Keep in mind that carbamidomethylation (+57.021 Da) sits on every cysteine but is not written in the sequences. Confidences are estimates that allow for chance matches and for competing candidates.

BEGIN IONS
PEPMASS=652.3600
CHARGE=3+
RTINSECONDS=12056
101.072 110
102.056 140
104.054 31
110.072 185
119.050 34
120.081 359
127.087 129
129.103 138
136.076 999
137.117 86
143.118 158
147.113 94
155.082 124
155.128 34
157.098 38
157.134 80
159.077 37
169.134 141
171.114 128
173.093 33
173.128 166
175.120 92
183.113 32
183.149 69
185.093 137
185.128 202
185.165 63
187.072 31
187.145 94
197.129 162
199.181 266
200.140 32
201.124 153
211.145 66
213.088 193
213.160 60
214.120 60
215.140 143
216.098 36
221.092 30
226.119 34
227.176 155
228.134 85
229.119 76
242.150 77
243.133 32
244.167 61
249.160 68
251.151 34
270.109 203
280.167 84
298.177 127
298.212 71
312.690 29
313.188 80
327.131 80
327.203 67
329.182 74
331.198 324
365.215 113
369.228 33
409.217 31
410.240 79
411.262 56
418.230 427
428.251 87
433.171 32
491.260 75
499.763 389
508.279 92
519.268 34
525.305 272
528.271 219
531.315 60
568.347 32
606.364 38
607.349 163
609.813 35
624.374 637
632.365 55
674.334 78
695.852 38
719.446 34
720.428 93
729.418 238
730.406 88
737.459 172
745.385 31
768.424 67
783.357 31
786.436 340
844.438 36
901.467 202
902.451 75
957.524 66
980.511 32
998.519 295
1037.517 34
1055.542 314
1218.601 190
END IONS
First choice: PVTLNVLYGPDGPTISPSK (confidence 0.90)
Modifications: none
Calculated mass: 1954.0411 Da
Mass error: +8.7 ppm
Bond coverage: 16 of 18
Explained peaks:
147.113: y1+
331.198: y3+
418.230: y4+
531.315: y5+
632.365: y6+
729.418: y7+
365.215: y7++
786.436: y8+
901.467: y9+
998.519: y10+
499.763: y10++
1055.542: y11+
528.271: y11++
1218.601: y12+
609.813: y12++
197.129: b2+
298.177: b3+
411.262: b4+
525.305: b5+
624.374: b6+
737.459: b7+
129.103: y1-H2O+
313.188: y3-H2O+
157.098: y3-H2O++
768.424: y8-H2O+
980.511: y10-H2O+
519.268: y11-H2O++
280.167: b3-H2O+
508.279: b5-NH3+
606.364: b6-H2O+
607.349: b6-NH3+
719.446: b7-H2O+
720.428: b7-NH3+
169.134: a2+
127.087: GP-CO internal
155.082: GP internal
173.128: VT-CO internal
183.113: VT-H2O internal
185.093: SP internal
185.165: VL-CO internal
187.145: TL-CO internal
200.140: LN-CO internal
201.124: VT internal
213.088: PD internal
213.160: VL internal
214.120: NV internal
215.140: TL internal
221.092: YG internal
228.134: LN internal
270.109: GPD internal
327.131: GPDG internal
327.203: LNV internal
329.182: TLN internal
428.251: VTLN internal
433.171: YGPD internal
136.076: imm. Y

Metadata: Organism(s): Homo sapiens. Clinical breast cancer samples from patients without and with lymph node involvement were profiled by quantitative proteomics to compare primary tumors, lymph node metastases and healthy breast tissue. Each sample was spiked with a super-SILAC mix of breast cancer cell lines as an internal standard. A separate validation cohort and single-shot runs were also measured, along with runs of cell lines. Fragmentation used: HCD.